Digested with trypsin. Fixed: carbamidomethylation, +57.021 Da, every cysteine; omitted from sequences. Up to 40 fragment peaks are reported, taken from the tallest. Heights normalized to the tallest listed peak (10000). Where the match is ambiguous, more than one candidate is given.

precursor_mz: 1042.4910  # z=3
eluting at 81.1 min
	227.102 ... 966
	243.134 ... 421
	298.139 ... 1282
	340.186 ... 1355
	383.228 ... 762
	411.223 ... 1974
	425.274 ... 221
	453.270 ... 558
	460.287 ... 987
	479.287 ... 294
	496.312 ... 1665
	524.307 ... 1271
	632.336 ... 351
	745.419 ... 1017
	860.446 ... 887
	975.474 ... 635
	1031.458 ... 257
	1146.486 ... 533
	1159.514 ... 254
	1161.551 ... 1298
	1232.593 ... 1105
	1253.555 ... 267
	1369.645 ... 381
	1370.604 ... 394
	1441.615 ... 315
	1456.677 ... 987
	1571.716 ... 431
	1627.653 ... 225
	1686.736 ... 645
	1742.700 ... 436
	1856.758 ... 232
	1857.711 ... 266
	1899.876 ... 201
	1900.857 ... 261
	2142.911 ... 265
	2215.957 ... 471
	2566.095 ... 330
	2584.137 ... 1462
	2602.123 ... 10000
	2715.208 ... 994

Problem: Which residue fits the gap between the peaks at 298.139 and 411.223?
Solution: The interval measures 113.084 and matches leucine or isoleucine (L/I), residue mass 113.084.

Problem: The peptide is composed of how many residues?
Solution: 29 residues long.

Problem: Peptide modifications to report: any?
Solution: No, nothing to report.

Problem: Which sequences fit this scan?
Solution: APELLPSTTGEETLDDSHAWDDLGDLATR
Probability: 99%

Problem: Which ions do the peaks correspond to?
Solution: y_4 = 460.287, y_6 +GD = 632.336, y_7 +L = 745.419, y_8 +D = 860.446, y_9 +D = 975.474, y_10 +W = 1161.551, y_11 +A = 1232.593, y_12 +H = 1369.645, y_13 +S = 1456.677, y_14 +D = 1571.716, y_15 +D = 1686.736, y_17 +TL = 1900.857, y_20 +GEE = 2215.957, b_3 +APE = 298.139, b_4 +L = 411.223, b_5 +L = 524.307, y_24-H2O = 2584.137, a_4 = 383.228, a_5 = 496.312, int(PE) = 227.102, int(EL) = 243.134, int(PEL) = 340.186, int(PELL) = 453.270

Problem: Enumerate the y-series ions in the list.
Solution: y4, y6, y7, y8, y9, y10, y11, y12, y13, y14, y15, y17 and y20.

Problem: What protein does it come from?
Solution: MINDY deubiquitinase domain-containing protein (SMACR_04097, A0A8S8ZK77), residues 267 to 295.

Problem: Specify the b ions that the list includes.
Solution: b3, b4 and b5.